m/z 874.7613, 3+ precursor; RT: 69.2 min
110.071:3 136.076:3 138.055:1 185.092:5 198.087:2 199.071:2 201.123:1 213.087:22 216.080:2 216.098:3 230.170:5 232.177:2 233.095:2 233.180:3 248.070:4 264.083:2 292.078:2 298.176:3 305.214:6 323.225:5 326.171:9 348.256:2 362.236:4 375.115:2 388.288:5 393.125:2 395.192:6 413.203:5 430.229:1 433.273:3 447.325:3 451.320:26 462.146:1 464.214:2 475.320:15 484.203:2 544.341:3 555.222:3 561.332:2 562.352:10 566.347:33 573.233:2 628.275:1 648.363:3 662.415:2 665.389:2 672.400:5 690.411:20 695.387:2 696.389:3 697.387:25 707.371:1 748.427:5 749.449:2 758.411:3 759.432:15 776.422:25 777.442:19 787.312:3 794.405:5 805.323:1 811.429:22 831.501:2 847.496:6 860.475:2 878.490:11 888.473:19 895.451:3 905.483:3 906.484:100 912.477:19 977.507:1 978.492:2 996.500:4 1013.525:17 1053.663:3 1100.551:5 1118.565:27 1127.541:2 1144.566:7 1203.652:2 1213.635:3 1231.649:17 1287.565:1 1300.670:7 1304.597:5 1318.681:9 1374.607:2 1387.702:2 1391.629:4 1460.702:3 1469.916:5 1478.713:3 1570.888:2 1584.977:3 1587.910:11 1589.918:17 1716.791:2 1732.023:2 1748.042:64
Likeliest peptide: (tmtpro)-GISQSEPDLSC(cam)MTTNMDK(tmtpro) 99%
Mods: a TMTpro tag on the N-terminus, carbamidomethylation on C11 and a TMTpro tag on K18; Theoretical neutral mass: 2621.2632 Da; Share of listed intensity explained: 71%; Cleavages seen: 16 of 17; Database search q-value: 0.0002; Measured neutral mass: 2621.262 Da; Residues the ladder does not order: P7-D8
Ion assignments:
185.092	int. PD-CO
198.087	int. SQ-H2O
201.123	int. IS
213.087	int. PD
216.098	int. SQ
233.095	int. MT
248.070	int. SC(cam)
264.083	int. C(cam)M-CO
292.078	int. C(cam)M
305.214	whole tag
326.171	int. PDL
362.236	b1
375.115	int. C(cam)MT-H2O
393.125	int. C(cam)MT
413.203	int. PDLS
447.325	a2
451.320	y1
475.320	b2
544.341	b3-H2O
562.352	b3
566.347	y2
573.233	int. PDLSC(cam)
662.415	a4
672.400	b4-H2O
690.411	b4
697.387	y3
749.449	a5
759.432	b5-H2O
777.442	b5
794.405	y4-NH3
811.429	y4
878.490	a6
888.473	b6-H2O
895.451	y5-NH3
906.484	b6
912.477	y5
996.500	y6-NH3
1013.525	y6
1100.551	b8-H2O
1118.565	b8
1127.541	y7-NH3
1144.566	y7
1203.652	a9
1213.635	b9-H2O
1231.649	b9
1287.565	y8-NH3
1300.670	b10-H2O
1304.597	y8
1318.681	b10
1374.607	y9-NH3
1391.629	y9
1460.702	b11-H2O
1478.713	b11
1716.791	y12

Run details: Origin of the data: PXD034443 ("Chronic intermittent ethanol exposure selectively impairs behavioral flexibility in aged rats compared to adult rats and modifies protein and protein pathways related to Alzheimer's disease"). The sample was sourced from Rattus norvegicus. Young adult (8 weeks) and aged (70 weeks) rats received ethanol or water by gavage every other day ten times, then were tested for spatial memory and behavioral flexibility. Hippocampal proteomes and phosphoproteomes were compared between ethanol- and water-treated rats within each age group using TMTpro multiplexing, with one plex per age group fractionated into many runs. Peptides were generated by digestion with trypsin. Acquired on Q Exactive HF.